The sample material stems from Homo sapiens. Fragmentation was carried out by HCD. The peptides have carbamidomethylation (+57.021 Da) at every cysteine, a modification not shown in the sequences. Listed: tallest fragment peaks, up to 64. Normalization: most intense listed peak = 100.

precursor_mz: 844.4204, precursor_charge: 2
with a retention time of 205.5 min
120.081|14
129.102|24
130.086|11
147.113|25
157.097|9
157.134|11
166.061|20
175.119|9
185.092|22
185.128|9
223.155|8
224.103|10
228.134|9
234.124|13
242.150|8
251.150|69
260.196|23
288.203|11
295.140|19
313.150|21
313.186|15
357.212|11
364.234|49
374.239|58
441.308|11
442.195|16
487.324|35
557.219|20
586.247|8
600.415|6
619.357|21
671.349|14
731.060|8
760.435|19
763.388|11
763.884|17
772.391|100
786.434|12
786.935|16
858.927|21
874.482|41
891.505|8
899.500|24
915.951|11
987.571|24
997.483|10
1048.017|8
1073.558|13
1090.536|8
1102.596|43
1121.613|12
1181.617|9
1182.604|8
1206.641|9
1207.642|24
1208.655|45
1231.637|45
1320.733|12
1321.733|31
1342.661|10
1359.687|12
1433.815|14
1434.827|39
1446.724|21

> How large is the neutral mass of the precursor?
By the relation M = (m/z − 1.00728) × 2, M is 1686.826 Da.

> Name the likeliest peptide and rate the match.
{"GSPSQEDLNCIINLK": "confident, 99%"}

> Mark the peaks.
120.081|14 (?)
129.102|24 (y1-H2O)
130.086|11 (y1-NH3)
147.113|25 (y1)
157.097|9 (int SP-CO)
157.134|11 (?)
166.061|20 (?)
175.119|9 (?)
185.092|22 (int SP)
185.128|9 (?)
223.155|8 (?)
224.103|10 (b3-H2O)
228.134|9 (int LN)
234.124|13 (?)
242.150|8 (?)
251.150|69 (?)
260.196|23 (y2)
288.203|11 (?)
295.140|19 (int PSQ-H2O)
313.150|21 (int PSQ)
313.186|15 (?)
357.212|11 (y3-NH3)
364.234|49 (?)
374.239|58 (y3)
441.308|11 (?)
442.195|16 (int PSQE)
487.324|35 (y4)
557.219|20 (int PSQED)
586.247|8 (b6)
600.415|6 (y5)
619.357|21 (?)
671.349|14 (y11-H2O²⁺)
731.060|8 (?)
760.435|19 (y6)
763.388|11 (y13-H2O²⁺)
763.884|17 (y13-NH3²⁺)
772.391|100 (y13²⁺)
786.434|12 (?)
786.935|16 (?)
858.927|21 (?)
874.482|41 (y7)
891.505|8 (?)
899.500|24 (?)
915.951|11 (?)
987.571|24 (y8)
997.483|10 (?)
1048.017|8 (?)
1073.558|13 (?)
1090.536|8 (?)
1102.596|43 (y9)
1121.613|12 (?)
1181.617|9 (?)
1182.604|8 (?)
1206.641|9 (?)
1207.642|24 (?)
1208.655|45 (?)
1231.637|45 (y10)
1320.733|12 (?)
1321.733|31 (?)
1342.661|10 (y11-NH3)
1359.687|12 (y11)
1433.815|14 (?)
1434.827|39 (?)
1446.724|21 (y12)